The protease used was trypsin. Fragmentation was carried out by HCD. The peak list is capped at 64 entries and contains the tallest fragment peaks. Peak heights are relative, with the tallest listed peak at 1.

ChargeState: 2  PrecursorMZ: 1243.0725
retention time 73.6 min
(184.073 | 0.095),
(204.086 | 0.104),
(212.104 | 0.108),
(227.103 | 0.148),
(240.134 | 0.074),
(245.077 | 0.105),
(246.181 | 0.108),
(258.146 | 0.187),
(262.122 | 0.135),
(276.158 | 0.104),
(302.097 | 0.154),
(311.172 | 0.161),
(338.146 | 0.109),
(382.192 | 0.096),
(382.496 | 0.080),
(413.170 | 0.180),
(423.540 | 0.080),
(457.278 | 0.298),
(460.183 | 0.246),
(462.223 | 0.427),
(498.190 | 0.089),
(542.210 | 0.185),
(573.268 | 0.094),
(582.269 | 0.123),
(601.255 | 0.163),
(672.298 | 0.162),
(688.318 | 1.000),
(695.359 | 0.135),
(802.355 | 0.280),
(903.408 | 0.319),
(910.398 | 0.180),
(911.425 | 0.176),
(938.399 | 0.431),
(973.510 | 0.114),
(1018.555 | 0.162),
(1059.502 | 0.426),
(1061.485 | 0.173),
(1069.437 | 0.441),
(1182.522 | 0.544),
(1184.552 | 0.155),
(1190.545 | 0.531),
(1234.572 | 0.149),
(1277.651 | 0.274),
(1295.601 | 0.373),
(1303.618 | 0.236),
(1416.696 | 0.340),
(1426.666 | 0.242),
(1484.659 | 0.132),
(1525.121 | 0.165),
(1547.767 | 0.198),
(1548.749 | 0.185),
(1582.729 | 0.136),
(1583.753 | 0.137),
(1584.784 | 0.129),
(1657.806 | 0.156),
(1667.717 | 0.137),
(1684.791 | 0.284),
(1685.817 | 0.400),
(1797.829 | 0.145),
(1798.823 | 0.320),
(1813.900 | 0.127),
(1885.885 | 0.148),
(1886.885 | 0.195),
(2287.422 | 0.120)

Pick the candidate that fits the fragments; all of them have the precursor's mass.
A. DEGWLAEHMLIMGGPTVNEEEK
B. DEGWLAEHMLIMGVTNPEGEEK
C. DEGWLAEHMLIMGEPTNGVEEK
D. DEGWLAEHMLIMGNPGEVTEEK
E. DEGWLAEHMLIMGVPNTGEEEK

DEGWLAEHMLIMGVTNPEGEEK (B).

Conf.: 99%
Explained peaks: int. NP = 212.10; int. PE = 227.10; b(2) = 245.08; y(2)-H2O = 258.15; y(2) = 276.16; b(3) = 302.10; int. AEH = 338.15; int. HML = 382.19; y(4) = 462.22; int. PEGEE = 542.21; a(5) = 573.27; b(5) = 601.26; b(6) = 672.30; y(6) = 688.32; y(7) = 802.36; y(8) = 903.41; a(8) = 910.40; b(8) = 938.40; y(10) = 1059.50; b(9) = 1069.44; b(10) = 1182.52; y(11) = 1190.55; precursor-NH3²⁺ = 1234.57; b(11) = 1295.60; y(12) = 1303.62; y(13) = 1416.70; b(12) = 1426.67; y(14) = 1547.77; b(14) = 1582.73; y(15) = 1684.79; b(16) = 1797.83